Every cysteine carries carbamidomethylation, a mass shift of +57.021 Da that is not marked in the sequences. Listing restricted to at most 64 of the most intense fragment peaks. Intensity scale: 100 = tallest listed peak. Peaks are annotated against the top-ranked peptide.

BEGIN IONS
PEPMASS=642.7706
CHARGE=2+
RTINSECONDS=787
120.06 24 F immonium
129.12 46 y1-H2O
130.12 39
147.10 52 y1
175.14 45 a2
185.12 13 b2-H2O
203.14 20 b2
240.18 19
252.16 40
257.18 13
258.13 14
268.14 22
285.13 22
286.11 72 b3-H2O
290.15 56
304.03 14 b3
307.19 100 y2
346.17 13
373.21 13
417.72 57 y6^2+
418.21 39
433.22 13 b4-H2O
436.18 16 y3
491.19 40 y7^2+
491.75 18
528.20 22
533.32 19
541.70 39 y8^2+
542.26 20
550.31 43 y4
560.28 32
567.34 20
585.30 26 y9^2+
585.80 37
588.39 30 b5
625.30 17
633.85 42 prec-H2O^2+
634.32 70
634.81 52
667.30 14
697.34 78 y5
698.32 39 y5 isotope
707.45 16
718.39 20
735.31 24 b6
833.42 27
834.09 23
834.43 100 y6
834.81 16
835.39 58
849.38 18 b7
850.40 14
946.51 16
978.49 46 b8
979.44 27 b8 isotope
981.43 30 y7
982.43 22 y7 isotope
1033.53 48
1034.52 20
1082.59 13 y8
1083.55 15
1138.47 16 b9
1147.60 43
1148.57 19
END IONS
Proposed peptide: DSTFHFNECK
Estimated confidence: very high
Mods: only the fixed ones; Molecular formula: C55H77N15O19S; Calculated monoisotopic mass: 1283.5241 Da; Mass error: +2.0 ppm; Explained intensity: 54%; Source protein: Uncharacterized protein (Nmar_1195, A9A5T6); Organism: Nitrosopumilus maritimus; Neutral mass: 1283.527 Da; Order not shown by the fragments: none

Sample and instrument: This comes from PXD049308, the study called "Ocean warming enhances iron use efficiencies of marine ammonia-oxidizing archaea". The specimen is from Nitrosopumilus maritimus SCM1. Recorded for this sample: strain: SCM1; material: whole cells; medium: trace metal clean medium with 1 mM ammonia. Protease: trypsin. MS used: Orbitrap Fusion. Expect fragment mass errors of up to 0.5 m/z.